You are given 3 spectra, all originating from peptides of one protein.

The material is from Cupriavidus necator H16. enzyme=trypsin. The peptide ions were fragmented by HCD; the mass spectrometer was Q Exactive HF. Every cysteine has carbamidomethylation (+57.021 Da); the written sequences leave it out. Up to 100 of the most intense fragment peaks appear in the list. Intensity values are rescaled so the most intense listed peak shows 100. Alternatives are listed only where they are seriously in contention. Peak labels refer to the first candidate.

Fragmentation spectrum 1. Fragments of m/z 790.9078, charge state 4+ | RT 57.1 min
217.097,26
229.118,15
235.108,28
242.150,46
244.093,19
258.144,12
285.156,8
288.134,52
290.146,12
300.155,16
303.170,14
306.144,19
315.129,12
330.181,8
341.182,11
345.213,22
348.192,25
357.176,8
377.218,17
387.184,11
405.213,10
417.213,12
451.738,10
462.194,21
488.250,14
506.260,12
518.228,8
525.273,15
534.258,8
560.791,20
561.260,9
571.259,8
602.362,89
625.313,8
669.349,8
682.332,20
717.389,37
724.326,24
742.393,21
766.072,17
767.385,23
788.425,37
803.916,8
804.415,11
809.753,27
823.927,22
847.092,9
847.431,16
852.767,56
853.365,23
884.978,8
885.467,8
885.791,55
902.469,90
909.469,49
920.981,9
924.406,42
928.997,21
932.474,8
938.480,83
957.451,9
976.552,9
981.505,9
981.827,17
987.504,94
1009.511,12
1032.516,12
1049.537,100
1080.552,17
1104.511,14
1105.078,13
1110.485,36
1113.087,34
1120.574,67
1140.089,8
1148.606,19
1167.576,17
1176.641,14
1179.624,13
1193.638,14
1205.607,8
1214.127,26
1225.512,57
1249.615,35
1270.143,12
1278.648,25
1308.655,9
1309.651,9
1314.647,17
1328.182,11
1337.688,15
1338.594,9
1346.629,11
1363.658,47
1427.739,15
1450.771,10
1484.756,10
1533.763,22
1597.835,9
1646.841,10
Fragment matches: y3 +PTK at 345.213; y5 +TR at 602.362; y6 +D at 717.389; y7 +A at 788.425; y8 +N at 902.469; y8(2+) at 451.738; y9 +F at 1049.537; y9(2+) at 525.273; y10 +A at 1120.574; y10(2+) at 560.791; y11 +E at 1249.615; y11(2+) at 625.313; y11(3+) at 417.213; y12 +N at 1363.658; y12(2+) at 682.332; y14 +GL at 1533.763; y14(2+) at 767.385; y15 +L at 1646.841; y15(2+) at 823.927; y17(2+) +PI at 928.997; y20(2+) +PRD at 1113.087; y20(3+) at 742.393; y21(2+) +A at 1148.606; y21(3+) at 766.072; y22(2+) +M at 1214.127; y22(3+) at 809.753; y23(2+) +E at 1278.648; y23(3+) at 852.767; y24(2+) +V at 1328.182; y24(3+) at 885.791; y25(3+) +A at 909.469; y26(3+) +S at 938.480; y27(3+) +F at 987.504; b3 +SLF at 348.192; b5 +SA at 506.260; y9-17 at 1032.516; y12-17 at 1346.629; y21-17(2+) at 1140.089; y22-17(2+) at 1205.607; y23-17(2+) at 1270.143; b3-18 at 330.181; b5-18 at 488.250; FS-18 internal at 217.097; VE internal at 229.118; FS internal at 235.108; NE internal at 244.093; SAV internal at 258.144; GLN internal at 285.156; FSA-18 internal at 288.134; AVE internal at 300.155; FSA internal at 306.144; NEA internal at 315.129; LNE internal at 357.176; SAVE internal at 387.184; FSAV internal at 405.213
Hits: {"SLFSAVEMAPRDPILGLNEAFNADTRPTK": "99%"}

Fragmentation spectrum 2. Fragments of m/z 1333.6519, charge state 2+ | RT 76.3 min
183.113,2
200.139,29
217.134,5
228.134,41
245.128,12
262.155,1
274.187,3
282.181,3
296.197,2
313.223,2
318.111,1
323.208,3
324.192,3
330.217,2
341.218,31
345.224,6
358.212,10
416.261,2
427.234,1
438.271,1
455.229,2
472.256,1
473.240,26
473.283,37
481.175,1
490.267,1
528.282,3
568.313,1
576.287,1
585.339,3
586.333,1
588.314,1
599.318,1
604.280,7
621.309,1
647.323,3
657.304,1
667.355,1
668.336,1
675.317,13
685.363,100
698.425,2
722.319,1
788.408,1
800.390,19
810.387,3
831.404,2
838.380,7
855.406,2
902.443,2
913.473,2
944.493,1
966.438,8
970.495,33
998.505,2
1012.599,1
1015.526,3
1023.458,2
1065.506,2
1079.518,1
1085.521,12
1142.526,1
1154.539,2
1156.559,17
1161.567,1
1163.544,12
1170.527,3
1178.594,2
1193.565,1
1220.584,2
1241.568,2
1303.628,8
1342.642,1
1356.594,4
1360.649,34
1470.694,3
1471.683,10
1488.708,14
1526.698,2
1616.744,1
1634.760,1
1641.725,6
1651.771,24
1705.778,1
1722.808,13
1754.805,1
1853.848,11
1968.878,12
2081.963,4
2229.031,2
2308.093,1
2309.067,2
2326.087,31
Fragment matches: y2 +VR at 274.187; y3 +A at 345.224; y4 +A at 416.261; y5 +G at 473.283; y6 +D at 588.314; y7 +P at 685.363; y8 +D at 800.390; y9 +I at 913.473; y10 +G at 970.495; y11 +D at 1085.521; y12 +A at 1156.559; y13 +F at 1303.628; y14 +G at 1360.649; y15 +Q at 1488.708; y16 +Y at 1651.771; y17 +A at 1722.808; y18 +M at 1853.848; y19 +D at 1968.878; y20 +L at 2081.963; y21 +F at 2229.031; y22 +P at 2326.087; y22(2+) at 1163.544; b2 +NL at 228.134; b3 +I at 341.218; b4 +P at 438.271; b5 +F at 585.339; b6 +L at 698.425; b8 +DM at 944.493; b9 +A at 1015.526; b10 +Y at 1178.594; y7-18 at 667.355; y7-17 at 668.336; y14-18 at 1342.642; y15-18 at 1470.694; y15-17 at 1471.683; y17-17 at 1705.778; y22-17 at 2309.067; y22-18(2+) at 1154.539; b3-18 at 323.208; b3-17 at 324.192; b5-17 at 568.313; b9-17 at 998.505; b10-17 at 1161.567; a2 at 200.139; a3 at 313.223; PF-28 internal at 217.134; PF internal at 245.128; DMA internal at 318.111; IPF internal at 358.212; PFLD internal at 473.240; DMAY internal at 481.175; PFLDM internal at 604.280; PFLDMA internal at 675.317
Hits: {"NLIPFLDMAYQGFADGIDPDGAAVR": "99%"}

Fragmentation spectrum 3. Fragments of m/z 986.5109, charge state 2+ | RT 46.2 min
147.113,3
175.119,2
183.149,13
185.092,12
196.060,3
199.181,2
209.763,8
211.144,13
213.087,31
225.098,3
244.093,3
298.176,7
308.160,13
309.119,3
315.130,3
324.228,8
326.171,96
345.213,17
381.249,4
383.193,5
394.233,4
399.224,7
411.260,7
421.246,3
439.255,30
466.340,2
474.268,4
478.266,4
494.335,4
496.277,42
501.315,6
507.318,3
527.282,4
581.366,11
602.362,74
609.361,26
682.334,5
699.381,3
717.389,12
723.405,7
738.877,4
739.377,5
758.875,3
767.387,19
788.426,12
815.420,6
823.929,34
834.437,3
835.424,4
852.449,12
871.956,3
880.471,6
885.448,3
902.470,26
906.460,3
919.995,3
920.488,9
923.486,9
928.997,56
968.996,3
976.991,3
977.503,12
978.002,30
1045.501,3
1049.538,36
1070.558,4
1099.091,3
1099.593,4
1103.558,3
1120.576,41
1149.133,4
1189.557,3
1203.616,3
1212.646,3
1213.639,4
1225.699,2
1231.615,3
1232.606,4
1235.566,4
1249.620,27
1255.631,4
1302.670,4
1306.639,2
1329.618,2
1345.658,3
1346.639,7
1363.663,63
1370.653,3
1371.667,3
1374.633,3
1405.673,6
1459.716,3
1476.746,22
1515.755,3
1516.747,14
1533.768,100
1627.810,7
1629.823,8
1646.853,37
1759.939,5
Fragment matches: y1 +K at 147.113; y3 +PT at 345.213; y4 +R at 501.315; y5 +T at 602.362; y6 +D at 717.389; y7 +A at 788.426; y8 +N at 902.470; y9 +F at 1049.538; y10 +A at 1120.576; y11 +E at 1249.620; y12 +N at 1363.663; y12(2+) at 682.334; y13 +L at 1476.746; y13(2+) at 738.877; y14 +G at 1533.768; y14(2+) at 767.387; y15 +L at 1646.853; y15(2+) at 823.929; y16 +I at 1759.939; y16(2+) at 880.471; y17(2+) +P at 928.997; b2 +DP at 213.087; b3 +I at 326.171; b4 +L at 439.255; b5 +G at 496.277; b6 +L at 609.361; b7 +N at 723.405; b8 +E at 852.449; b9 +A at 923.486; b10 +F at 1070.558; b12 +NA at 1255.631; b13 +D at 1370.653; b15 +TR at 1627.810; y6-18 at 699.381; y8-17 at 885.448; y10-17 at 1103.558; y11-18 at 1231.615; y12-18 at 1345.658; y12-17 at 1346.639; y13-17 at 1459.716; y14-18 at 1515.755; y14-17 at 1516.747; y14-17(2+) at 758.875; y15-17 at 1629.823; y15-17(2+) at 815.420; y16-17(2+) at 871.956; y17-18(2+) at 919.995; y17-17(2+) at 920.488; b3-18 at 308.160; b4-18 at 421.246; b5-18 at 478.266; b8-18 at 834.437; b8-17 at 835.424; b9-17 at 906.460; a2 at 185.092; a3 at 298.176; a4 at 411.260; a6 at 581.366; precursor-18(2+) at 977.503; precursor-17(2+) at 978.002; PI-28 internal at 183.149; PI internal at 211.144; NE internal at 244.093; NEA internal at 315.130; PIL internal at 324.228; PILG internal at 381.249; PILGL internal at 494.335; y13(2+)+i at 739.377; b13+i at 1371.667
Hits: {"DPILGLNEAFNADTRPTK": "99%"}

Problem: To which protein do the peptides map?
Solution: Aminotransferase (tyrB1, Q0KCH9).

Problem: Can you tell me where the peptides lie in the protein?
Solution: SLFSAVEMAPRDPILGLNEAFNADTRPTK (2-30), DPILGLNEAFNADTRPTK (13-30), NLIPFLDMAYQGFADGIDPDGAAVR (207-231).

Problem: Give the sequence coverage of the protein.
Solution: 54 of 398 residues (14%).